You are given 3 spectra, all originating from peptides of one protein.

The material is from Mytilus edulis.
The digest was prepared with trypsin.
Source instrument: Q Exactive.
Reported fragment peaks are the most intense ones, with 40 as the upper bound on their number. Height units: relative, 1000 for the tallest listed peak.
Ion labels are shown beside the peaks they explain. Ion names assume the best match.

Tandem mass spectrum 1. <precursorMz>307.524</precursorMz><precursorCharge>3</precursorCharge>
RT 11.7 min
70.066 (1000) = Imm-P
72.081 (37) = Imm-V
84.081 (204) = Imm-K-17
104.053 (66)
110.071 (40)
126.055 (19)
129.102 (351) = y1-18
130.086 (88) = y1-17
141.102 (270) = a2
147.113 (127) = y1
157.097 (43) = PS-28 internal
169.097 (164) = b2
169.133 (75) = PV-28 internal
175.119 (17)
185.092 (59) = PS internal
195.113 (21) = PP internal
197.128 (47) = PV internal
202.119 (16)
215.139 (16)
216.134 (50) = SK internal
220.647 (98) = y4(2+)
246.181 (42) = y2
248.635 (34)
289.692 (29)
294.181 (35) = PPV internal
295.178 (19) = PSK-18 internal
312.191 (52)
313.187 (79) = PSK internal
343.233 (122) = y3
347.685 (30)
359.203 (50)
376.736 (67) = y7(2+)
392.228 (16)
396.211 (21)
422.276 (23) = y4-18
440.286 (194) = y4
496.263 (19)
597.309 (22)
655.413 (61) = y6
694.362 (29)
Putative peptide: PAPSKPPVK
How sure: 99%

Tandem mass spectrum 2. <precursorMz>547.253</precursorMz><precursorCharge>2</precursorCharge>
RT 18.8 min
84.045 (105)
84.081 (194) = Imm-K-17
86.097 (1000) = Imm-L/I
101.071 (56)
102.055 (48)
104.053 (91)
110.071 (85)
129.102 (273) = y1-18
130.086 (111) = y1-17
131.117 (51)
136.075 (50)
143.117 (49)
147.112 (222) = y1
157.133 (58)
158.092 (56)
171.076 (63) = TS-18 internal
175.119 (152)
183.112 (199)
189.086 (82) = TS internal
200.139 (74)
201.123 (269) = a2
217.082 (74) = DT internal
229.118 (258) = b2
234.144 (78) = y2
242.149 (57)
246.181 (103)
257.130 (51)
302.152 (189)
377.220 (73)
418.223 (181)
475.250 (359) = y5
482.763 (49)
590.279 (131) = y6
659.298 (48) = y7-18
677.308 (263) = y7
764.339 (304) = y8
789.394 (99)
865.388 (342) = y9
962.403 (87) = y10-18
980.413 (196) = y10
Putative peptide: LDTSSN[Deamidated]GPSSK
How sure: 99%

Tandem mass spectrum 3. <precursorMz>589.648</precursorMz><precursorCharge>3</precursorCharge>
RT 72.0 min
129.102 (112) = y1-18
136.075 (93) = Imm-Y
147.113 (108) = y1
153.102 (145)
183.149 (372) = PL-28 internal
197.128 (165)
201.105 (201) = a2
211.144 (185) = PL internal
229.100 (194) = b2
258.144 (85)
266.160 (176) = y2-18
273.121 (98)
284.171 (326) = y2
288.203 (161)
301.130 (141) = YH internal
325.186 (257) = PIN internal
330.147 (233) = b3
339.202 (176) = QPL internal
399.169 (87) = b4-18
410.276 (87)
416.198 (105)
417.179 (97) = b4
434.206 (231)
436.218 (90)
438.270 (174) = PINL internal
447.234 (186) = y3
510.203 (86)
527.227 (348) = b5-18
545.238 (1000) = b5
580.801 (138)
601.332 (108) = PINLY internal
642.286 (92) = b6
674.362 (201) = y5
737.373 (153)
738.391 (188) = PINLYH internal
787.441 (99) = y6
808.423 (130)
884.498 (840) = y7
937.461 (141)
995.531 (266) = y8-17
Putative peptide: PMTSQPLQPINLYHK
How sure: 99%

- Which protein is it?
  Microtubule-associated protein futsch,Electromotor neuron-associated protein 2 (MEDL_48354, A0A8S3TQ29).

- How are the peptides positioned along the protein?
  PMTSQPLQPINLYHK (369-383), PAPSKPPVK (500-508), LDTSSNGPSSK (1241-1251).

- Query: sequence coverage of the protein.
  35 of 1413 residues, which is 2%.